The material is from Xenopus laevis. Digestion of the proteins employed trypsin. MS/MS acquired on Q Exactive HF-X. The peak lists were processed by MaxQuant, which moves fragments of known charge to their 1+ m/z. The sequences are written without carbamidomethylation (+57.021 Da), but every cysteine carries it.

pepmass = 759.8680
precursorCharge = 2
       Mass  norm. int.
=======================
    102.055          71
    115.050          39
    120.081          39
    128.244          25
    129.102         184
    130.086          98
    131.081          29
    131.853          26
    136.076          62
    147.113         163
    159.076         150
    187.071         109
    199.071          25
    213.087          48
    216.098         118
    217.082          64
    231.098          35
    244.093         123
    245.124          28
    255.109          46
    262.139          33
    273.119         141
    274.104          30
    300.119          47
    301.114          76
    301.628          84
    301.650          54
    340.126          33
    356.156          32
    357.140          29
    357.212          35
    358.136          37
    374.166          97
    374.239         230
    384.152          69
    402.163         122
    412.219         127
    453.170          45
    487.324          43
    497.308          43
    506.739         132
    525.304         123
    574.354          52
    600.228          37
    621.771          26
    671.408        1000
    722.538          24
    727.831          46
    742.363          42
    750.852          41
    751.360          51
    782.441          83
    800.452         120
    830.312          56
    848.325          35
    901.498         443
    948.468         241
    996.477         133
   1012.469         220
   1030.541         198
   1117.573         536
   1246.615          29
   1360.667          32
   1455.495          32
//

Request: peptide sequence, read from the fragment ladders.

A precursor at m/z 759.8680 with charge 2+ means a neutral mass of 1517.721 Da.

For the y series, read from the C-terminus and start from water plus a proton (19.018):
y1 147.113: +128.095 = K
y3 374.239: +227.126 = possibly A + R, or L/I + N, or Q + V
y4 487.324: +113.085 = L/I
y5 574.354: +87.030 = S
y6 671.408: +97.054 = P
y7 800.452: +129.044 = E
y8 901.498: +101.046 = T
y9 1030.541: +129.043 = E
y10 1117.573: +87.032 = S
y11 1246.615: +129.042 = E
y(n) 1360.667: +114.052 = a mass that would fit N, or G + G
Difference between MH+ and the last y ion: 158.06 = possibly A + S, or G + T

b ions: N-terminus first, starting mass one proton (1.007):
b2 159.076: +158.069 = possibly A + S, or G + T
b3 216.098: +57.022 = G
b4 273.119: +57.021 = G
b5 402.163: +129.044 = E
b(n) 848.325: +446.162 = an unassigned stretch

Combined: [gap 158.069]GGESETEPSL[gap 227.126]K. These steps give only the mass of each gap. Leu and Ile weigh the same, so both are written L.

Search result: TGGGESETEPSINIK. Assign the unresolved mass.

TG weighs 158.069, for the gap of 158.069.
NI weighs 227.127, for the gap of 227.126.
Peptide mass: 1517.721 Da (calculated).

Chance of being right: 99%
What each peak is: 102.055 immonium E; 115.050 int(GG); 129.102 y_1-H2O; 130.086 y_1-NH3; 131.081 a_2; 147.113 y_1; 159.076 b_2; 187.071 int(GE); 199.071 int(ES-H2O); 213.087 int(ET-H2O); 216.098 b_3; 217.082 int(ES); 231.098 int(ET); 244.093 int(GGE); 245.124 a_4; 255.109 b_4-H2O; 273.119 b_4; 274.104 int(GES); 301.114 int(GGGE); 357.212 y_3-NH3; 374.166 a_5; 374.239 y_3; 384.152 b_5-H2O; 402.163 b_5; 412.219 int(PSIN); 487.324 y_4; 525.304 int(PSINI); 574.354 y_5; 600.228 b_7-H2O; 671.408 y_6; 751.360 prec-NH3(2+); 782.441 y_7-H2O; 800.452 y_7; 830.312 b_9-H2O; 848.325 b_9; 901.498 y_8; 1030.541 y_9; 1117.573 y_10; 1246.615 y_11; 1360.667 y_13